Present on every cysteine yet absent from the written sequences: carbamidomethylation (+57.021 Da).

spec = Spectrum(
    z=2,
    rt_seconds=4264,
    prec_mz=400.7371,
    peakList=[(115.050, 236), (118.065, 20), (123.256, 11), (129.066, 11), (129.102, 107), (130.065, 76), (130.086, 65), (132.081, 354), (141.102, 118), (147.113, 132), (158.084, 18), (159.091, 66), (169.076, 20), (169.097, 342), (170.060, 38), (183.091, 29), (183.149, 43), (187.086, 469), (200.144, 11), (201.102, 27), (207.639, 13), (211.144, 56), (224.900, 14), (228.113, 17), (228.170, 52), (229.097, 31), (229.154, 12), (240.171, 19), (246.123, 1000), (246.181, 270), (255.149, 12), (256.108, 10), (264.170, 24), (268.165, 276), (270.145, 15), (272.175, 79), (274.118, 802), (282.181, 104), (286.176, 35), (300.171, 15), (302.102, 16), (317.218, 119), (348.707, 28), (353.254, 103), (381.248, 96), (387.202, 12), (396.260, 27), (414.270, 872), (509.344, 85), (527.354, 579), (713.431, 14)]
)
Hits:
* SWIPAVK	99%
Chemical formula: C39H61N9O9; Intensity explained: 76%; Backbone bonds with an ion: 6 of 6; Neutral mass: 799.460 Da
Matched peaks: 129.10 = y1-H2O, 130.09 = y1-NH3, 141.10 = internal PA-CO, 147.11 = y1, 159.09 = W immonium, 169.10 = internal PA, 183.15 = internal IP-CO, 207.64 = y4 2+, 211.14 = internal IP, 228.17 = y2-H2O, 229.15 = y2-NH3, 246.12 = a2, 246.18 = y2, 256.11 = b2-H2O, 268.17 = internal PAV, 272.18 = internal WI-CO, 274.12 = b2, 282.18 = internal IPA, 300.17 = internal WI, 317.22 = y3, 348.71 = y6-NH3 2+, 381.25 = internal IPAV, 387.20 = b3, 396.26 = y4-H2O, 414.27 = y4, 527.35 = y5, 713.43 = y6

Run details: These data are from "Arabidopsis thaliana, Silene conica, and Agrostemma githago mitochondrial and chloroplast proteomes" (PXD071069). The study asks how loss of mitochondrial tRNA and ribosomal protein genes has reshaped the mitochondrial translation machinery, by comparing proteomes of purified mitochondria, purified chloroplasts and total leaf tissue across flowering plants with different mitochondrial gene content. Two biological replicates were taken per species and sample type. This subset holds the Arabidopsis thaliana purified chloroplast replicates. Proteolysis: trypsin. The spectra come from Q Exactive HF, and fragmentation was by HCD.